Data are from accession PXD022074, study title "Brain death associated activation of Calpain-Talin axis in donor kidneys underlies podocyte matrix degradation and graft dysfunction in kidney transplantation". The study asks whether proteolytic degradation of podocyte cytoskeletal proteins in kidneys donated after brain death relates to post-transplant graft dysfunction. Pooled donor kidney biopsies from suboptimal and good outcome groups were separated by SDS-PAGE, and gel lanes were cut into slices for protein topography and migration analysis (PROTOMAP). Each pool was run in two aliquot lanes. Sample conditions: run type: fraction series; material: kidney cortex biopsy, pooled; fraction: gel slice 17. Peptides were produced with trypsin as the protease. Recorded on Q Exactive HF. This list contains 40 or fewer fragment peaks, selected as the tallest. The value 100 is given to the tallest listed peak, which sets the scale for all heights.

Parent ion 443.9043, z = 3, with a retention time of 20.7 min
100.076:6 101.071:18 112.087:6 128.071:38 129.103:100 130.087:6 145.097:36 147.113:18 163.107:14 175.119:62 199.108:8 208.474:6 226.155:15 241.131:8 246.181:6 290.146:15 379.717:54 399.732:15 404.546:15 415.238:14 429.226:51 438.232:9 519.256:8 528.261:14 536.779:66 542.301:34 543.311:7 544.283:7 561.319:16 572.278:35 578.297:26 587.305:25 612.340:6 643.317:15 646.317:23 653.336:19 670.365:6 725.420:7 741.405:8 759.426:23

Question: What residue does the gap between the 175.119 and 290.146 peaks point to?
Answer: The gap amounts to 115.027; the matching residue is aspartate (D) at residue mass 115.027.

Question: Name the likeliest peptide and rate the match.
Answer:
1. TRGQEAQLRDR	0.99

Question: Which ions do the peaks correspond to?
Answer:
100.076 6 n/a
101.071 18 imm Q
112.087 6 imm R-NH3
128.071 38 n/a
129.103 100 n/a
130.087 6 n/a
145.097 36 n/a
147.113 18 n/a
163.107 14 n/a
175.119 62 y1
199.108 8 n/a
208.474 6 n/a
226.155 15 n/a
241.131 8 b2-NH3
246.181 6 n/a
290.146 15 y2
379.717 54 y6++
399.732 15 n/a
404.546 15 n/a
415.238 14 n/a
429.226 51 n/a
438.232 9 precursor-NH3+++
519.256 8 n/a
528.261 14 y9-NH3++
536.779 66 y9++
542.301 34 y4-NH3
543.311 7 n/a
544.283 7 a5
561.319 16 n/a
572.278 35 b5
578.297 26 b10++
587.305 25 n/a
612.340 6 n/a
643.317 15 b6
646.317 23 n/a
653.336 19 n/a
670.365 6 y5-NH3
725.420 7 n/a
741.405 8 y6-NH3
759.426 23 n/a

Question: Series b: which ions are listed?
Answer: b5, b6 and b10.

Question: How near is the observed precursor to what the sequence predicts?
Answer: The calculated m/z comes out at 443.9042, for an error of +0.1 ppm.

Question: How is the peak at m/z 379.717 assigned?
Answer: m/z 379.717 is assigned as y6++, that is, the last 6 residues (AQLRDR), charge 2+.